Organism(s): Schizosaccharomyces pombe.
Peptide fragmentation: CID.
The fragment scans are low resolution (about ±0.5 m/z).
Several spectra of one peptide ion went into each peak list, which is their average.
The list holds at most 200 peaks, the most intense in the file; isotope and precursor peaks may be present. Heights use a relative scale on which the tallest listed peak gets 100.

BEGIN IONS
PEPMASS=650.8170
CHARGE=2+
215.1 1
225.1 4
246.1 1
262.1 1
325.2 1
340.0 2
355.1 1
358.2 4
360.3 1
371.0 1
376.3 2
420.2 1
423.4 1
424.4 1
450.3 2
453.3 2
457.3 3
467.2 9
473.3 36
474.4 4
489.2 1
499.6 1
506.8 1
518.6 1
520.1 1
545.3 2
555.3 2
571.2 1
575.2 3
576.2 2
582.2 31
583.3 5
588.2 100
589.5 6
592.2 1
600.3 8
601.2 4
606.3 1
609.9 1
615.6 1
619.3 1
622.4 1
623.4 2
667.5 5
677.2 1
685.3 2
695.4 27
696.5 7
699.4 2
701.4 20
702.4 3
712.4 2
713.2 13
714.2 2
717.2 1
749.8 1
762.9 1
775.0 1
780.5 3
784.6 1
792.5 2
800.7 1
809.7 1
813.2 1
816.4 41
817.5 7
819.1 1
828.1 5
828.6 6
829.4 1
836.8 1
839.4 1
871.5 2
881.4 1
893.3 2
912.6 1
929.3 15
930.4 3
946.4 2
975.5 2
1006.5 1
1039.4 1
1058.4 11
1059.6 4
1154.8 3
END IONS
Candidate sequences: {"EIELDIDPNDK": "confident"}
Chemical formula: C55H89N13O23 | Theoretical neutral mass: 1299.6194 Da | Cleavages seen: 6 of 10 | From protein: Ubiquitin-like protein 1 (ubl1, O14399) | Protein positions: 12-22 | Species: Schizosaccharomyces pombe
Peaks accounted for: 588.2 y5, 816.4 y7, 473.3 y4, 582.2 b5-H2O, 695.4 b6-H2O, 701.4 y6, 929.3 y8, 713.2 b6, 1058.4 y9, 467.2 b4-H2O, 600.3 b5, 696.5 b6-H2O isotope, 817.5 y7 isotope, 828.6 b7, 583.3 b5-H2O isotope, 474.4 y4 isotope, 358.2 y3-H2O, 1059.6 y9 isotope, 601.2 b5 isotope, 225.1 b2-H2O, 702.4 y6 isotope, 457.3 a4, 930.4 y8 isotope, 714.2 b6 isotope, 829.4 b7 isotope